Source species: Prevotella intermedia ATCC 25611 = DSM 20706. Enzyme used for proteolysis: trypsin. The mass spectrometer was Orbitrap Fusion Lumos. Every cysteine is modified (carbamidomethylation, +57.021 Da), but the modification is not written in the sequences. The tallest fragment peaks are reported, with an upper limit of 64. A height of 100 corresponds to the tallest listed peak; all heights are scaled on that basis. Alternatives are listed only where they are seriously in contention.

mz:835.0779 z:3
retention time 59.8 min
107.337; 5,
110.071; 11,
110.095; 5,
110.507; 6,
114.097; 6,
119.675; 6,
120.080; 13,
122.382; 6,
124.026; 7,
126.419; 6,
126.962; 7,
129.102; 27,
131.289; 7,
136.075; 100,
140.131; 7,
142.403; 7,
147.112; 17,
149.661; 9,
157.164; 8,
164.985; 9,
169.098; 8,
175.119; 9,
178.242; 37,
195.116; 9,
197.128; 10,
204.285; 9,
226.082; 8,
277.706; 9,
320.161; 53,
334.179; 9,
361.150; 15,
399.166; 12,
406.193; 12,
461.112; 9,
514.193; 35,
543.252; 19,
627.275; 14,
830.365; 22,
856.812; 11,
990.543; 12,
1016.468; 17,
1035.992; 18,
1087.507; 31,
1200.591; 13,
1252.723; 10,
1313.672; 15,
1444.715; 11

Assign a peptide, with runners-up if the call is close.
VGYLPWDDIMLLASVSAEHN[Deamidated]GSK, 95%

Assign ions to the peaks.
ion	m/z
Imm-H	110.071
a(2)	129.102
Imm-Y	136.075
y(1)	147.112
b(3)	320.161
int(GYL)	334.179
int(PWD)	399.166
y(4)	406.193
int(PWDD)	514.193
y(5)	543.252
int(PWDDI)	627.275
y(8)	830.365
y(10)	1016.468
y(19)++	1035.992
y(11)	1087.507
y(12)	1200.591
y(13)	1313.672
y(14)	1444.715

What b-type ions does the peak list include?
b3.

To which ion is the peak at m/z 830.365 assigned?
m/z 830.365 represents y(8), namely the last 8 residues (SAEHNGSK), charge 1+.

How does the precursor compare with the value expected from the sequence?
Computed m/z 835.0773, giving +0.7 ppm error.

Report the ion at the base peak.
The annotation at m/z 136.075 is Imm-Y, which stands for the immonium ion of tyrosine.